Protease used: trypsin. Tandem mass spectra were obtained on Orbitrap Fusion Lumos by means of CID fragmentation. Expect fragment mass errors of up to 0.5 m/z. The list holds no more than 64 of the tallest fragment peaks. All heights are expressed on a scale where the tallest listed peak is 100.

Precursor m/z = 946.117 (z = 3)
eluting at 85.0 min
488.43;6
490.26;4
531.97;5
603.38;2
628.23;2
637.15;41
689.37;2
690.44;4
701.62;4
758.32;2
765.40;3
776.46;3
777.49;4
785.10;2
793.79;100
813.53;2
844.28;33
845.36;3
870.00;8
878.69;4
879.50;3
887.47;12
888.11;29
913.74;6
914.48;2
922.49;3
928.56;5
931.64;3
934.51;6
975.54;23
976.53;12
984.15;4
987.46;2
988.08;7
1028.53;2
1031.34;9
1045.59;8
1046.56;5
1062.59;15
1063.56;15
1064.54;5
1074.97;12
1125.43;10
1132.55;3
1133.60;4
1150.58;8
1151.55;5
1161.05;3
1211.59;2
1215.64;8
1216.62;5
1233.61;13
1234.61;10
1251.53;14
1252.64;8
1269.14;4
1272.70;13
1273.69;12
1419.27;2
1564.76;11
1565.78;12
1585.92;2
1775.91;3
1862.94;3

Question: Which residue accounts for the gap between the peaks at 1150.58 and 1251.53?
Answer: The peaks are 100.95 apart, matching threonine (T) with residue mass 101.05.

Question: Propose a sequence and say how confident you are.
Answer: {"NSVDTATSSSLSTPSEPLSPTSSLGEER": 0.99}

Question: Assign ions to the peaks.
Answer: y15++ = 793.79, y12++ = 637.15, y16++ = 844.28, b18++ = 888.11, y9+ = 975.54, y10+ = 1062.59, b13+ = 1251.53, b13-H2O+ = 1233.61, y12+ = 1272.70, y12+ M+1 = 1273.69, y17++ = 887.47, b16+ M+1 = 1565.78, y9+ M+1 = 976.53, y21++ = 1074.97, b16+ = 1564.76, y22++ = 1125.43, y20++ = 1031.34, b12+ = 1150.58, b13+ M+1 = 1252.64, y9++ = 488.43, y10++ = 531.97, b12+ M+1 = 1151.55, y6+ = 690.44, b12-NH3+ = 1133.60, y7+ = 777.49, y4+ = 490.26, b12-H2O+ = 1132.55, b19++ = 931.64, b8+ = 776.46, b7+ = 689.37, y19++ = 987.46, y15+ = 1585.92, y5+ = 603.38, b8-H2O+ = 758.32

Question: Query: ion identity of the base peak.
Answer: The m/z 793.79 peak is y15++, meaning the last 15 residues (PSEPLSPTSSLGEER), charge 2+.

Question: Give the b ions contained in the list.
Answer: b7, b8, b12, b13, b16, b18 and b19.